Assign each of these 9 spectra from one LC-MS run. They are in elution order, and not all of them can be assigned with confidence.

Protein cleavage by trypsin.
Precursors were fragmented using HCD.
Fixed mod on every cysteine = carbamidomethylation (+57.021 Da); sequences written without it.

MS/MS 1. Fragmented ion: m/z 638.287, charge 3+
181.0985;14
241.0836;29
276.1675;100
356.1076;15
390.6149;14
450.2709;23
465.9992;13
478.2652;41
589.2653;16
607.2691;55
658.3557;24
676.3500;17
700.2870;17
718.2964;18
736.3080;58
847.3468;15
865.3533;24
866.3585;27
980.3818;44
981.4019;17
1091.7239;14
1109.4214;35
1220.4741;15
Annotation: 276.1675 = y(2) +TR; 607.2691 = y(5) +ESD; 736.3080 = y(6) +E; 865.3533 = y(7) +E; 980.3818 = y(8) +D; 1109.4214 = y(9) +E; 718.2964 = y(12)²⁺ +PTQ; 478.2652 = b(4); 589.2653 = b(10)²⁺; 847.3468 = y(7)-H2O; 181.0985 = b(3)-H2O²⁺; 658.3557 = b(6)-H2O; 450.2709 = a(4); 866.3585 = y(7) 13C
Putative peptide: KYSVPTQEDEEESDTR, 90%
Precursor neutral mass: 1911.839 Da; Stretches of unproven order: K1-V4, P5-Q7, E12-D14, T15-R16

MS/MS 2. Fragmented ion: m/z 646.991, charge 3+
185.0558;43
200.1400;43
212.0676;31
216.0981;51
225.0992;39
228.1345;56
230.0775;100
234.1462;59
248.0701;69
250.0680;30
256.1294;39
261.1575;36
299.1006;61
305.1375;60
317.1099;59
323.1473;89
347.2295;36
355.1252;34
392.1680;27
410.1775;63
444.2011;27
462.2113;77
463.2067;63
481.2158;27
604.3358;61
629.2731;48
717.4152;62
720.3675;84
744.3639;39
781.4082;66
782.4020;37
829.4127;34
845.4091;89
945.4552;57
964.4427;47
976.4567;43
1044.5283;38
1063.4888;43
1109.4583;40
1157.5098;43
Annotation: 604.3358 = y(5); 717.4152 = y(6) +L; 216.0981 = b(2) +TN; 1109.4583 = b(10)
Putative peptide: TNNVHEQDGNILTVQEK, 90%
Precursor neutral mass: 1937.951 Da; Stretches of unproven order: T1-N2, N3-N10, T13-K17

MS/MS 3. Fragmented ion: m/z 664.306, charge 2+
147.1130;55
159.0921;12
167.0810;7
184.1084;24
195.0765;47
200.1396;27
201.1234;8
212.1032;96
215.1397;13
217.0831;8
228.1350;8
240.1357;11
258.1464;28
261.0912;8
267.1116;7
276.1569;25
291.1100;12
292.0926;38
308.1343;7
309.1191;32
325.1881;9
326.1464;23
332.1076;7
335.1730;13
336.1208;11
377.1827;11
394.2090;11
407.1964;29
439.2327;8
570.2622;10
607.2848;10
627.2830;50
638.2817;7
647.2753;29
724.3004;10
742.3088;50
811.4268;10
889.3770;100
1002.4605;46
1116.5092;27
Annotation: 147.1130 = y(1) +K; 276.1569 = y(2) +E; 407.1964 = y(3) +M; 570.2622 = y(4) +Y; 627.2830 = y(5) +G; 742.3088 = y(6) +D; 889.3770 = y(7) +F; 1002.4605 = y(8) +I; 1116.5092 = y(9) +N; 607.2848 = y(10)²⁺ +P; 212.1032 = b(2) +NP; 326.1464 = b(3) +N; 439.2327 = b(4) +I; 258.1464 = y(2)-H2O; 724.3004 = y(6)-H2O; 195.0765 = b(2)-NH3; 308.1343 = b(3)-H2O; 309.1191 = b(3)-NH3; 184.1084 = a(2); 200.1396 = NI-CO internal; 228.1350 = NI internal; 261.0912 = ME internal; 325.1881 = PNI internal; 336.1208 = DGY internal
Putative peptide: NPNIFDGYMEK, 99%
Precursor neutral mass: 1326.597 Da; Stretches of unproven order: none

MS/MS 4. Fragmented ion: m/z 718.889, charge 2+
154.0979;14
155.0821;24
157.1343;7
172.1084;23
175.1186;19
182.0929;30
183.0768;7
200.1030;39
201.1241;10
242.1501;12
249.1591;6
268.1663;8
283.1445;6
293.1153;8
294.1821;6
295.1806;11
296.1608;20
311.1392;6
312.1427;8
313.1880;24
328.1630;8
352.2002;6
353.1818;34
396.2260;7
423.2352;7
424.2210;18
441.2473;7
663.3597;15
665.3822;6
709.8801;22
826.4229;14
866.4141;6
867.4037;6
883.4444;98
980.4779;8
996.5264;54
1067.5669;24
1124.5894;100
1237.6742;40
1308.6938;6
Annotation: 175.1186 = y(1) +R; 663.3597 = y(5); 826.4229 = y(6) +Y; 883.4444 = y(7) +G; 996.5264 = y(8) +I; 1067.5669 = y(9) +A; 1124.5894 = y(10) +G; 1237.6742 = y(11) +I; 200.1030 = b(2) +QA; 313.1880 = b(3) +I; 441.2473 = b(5) +GA; 866.4141 = y(7)-NH3; 182.0929 = b(2)-H2O; 183.0768 = b(2)-NH3; 295.1806 = b(3)-H2O; 296.1608 = b(3)-NH3; 352.2002 = b(4)-H2O; 353.1818 = b(4)-NH3; 423.2352 = b(5)-H2O; 424.2210 = b(5)-NH3; 172.1084 = a(2); 709.8801 = prec-H2O²⁺; 242.1501 = AIG internal
Putative peptide: QAIGAIGYNQFVR, 99%
Precursor neutral mass: 1435.763 Da; Stretches of unproven order: Q1-A2, N9-V12

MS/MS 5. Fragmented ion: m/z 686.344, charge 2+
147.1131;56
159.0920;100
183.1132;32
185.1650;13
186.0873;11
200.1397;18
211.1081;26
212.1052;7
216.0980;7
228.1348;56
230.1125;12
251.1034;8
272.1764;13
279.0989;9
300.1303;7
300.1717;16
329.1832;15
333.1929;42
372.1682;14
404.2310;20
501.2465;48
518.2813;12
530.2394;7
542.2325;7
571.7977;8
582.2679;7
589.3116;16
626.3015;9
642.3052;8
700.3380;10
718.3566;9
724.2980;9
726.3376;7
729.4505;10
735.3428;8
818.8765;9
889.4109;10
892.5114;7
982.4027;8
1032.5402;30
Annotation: 147.1131 = y(1) +K; 729.4505 = y(6); 892.5114 = y(7) +Y; 279.0989 = b(2) +YD; 300.1717 = y(5)-NH3²⁺; 251.1034 = a(2)
Putative peptide: YDSNYLENLLK, 90%
Precursor neutral mass: 1370.673 Da; Stretches of unproven order: Y1-D2, S3-N4, L6-L10

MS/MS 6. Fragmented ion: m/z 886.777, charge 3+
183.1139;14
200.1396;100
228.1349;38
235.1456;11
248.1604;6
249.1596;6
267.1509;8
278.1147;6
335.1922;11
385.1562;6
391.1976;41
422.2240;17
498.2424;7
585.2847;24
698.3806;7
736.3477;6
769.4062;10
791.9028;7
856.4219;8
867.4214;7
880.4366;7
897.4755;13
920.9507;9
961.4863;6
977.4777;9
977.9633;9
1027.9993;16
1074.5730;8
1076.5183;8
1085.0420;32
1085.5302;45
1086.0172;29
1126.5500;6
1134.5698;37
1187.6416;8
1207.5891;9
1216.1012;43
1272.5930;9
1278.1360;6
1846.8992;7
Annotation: 248.1604 = y(2) +TK; 335.1922 = y(3) +S; 422.2240 = y(4) +S; 585.2847 = y(5) +Y; 698.3806 = y(6) +L; 769.4062 = y(7) +A; 897.4755 = y(8) +Q; 791.9028 = y(13)²⁺; 856.4219 = y(14)²⁺ +E; 920.9507 = y(15)²⁺ +E; 977.4777 = y(16)²⁺ +L; 1027.9993 = y(17)²⁺ +T; 1085.0420 = y(18)²⁺ +N; 1134.5698 = y(19)²⁺ +V; 1216.1012 = y(20)²⁺ +Y; 228.1349 = b(2) +NL; 391.1976 = b(3) +Y; 1076.5183 = b(9); 880.4366 = y(8)-NH3; 1207.5891 = y(20)-NH3²⁺; 200.1396 = a(2)
Putative peptide: NLYVNTLEERDEWVQALYSSTK, 99%
Precursor neutral mass: 2657.309 Da; Stretches of unproven order: N1-L2, R10-V14, T21-K22

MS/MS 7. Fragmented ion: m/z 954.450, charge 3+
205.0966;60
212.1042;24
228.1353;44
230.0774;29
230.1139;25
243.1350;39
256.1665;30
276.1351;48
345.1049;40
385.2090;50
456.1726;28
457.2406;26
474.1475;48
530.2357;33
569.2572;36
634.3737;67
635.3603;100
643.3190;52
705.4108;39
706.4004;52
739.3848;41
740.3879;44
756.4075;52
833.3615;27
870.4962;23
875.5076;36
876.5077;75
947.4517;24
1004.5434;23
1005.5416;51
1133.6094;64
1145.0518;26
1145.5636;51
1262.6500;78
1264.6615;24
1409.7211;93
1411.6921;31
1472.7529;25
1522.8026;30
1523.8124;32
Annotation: 1472.7529 = y(13); 230.0774 = b(2) +DN; 345.1049 = b(3) +D; 474.1475 = b(4) +E
Putative peptide: DNDEVPNDEITFFDINNSINHLTGK, 60%
Precursor neutral mass: 2860.328 Da

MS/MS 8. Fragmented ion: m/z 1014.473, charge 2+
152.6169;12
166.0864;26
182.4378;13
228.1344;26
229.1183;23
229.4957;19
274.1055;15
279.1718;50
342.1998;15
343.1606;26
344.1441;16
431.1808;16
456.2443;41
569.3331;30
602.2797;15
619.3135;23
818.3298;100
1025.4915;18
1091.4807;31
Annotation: 166.0864 = y(1) +F; 279.1718 = y(2) +L; 229.1183 = b(2) +ID; 342.1998 = b(3) +L; 456.2443 = b(4) +N; 569.3331 = b(5) +L; 1091.4807 = b(9); 228.1344 = LN internal; 343.1606 = DLN internal; 344.1441 = EDV internal; 431.1808 = DVES internal
Putative peptide: IDLNLYDEDVESDVELF, 90%
Precursor neutral mass: 2026.931 Da; Stretches of unproven order: I1-D2, Y6-D9, V10-E15

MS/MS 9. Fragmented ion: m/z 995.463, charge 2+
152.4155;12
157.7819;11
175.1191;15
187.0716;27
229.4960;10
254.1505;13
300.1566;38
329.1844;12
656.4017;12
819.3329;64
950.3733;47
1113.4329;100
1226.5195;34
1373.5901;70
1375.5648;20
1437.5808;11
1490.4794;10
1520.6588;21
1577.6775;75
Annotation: 175.1191 = y(1) +R; 819.3329 = y(6); 950.3733 = y(7) +M; 1113.4329 = y(8) +Y; 1226.5195 = y(9) +I; 1373.5901 = y(10) +F; 1520.6588 = y(11) +F; 1577.6775 = y(12) +G; 187.0716 = b(2) +EG; 300.1566 = b(3) +L
Putative peptide: EGLIGFFIYMPECEER, 99%
Precursor neutral mass: 1988.911 Da; Stretches of unproven order: E1-G2, P11-E15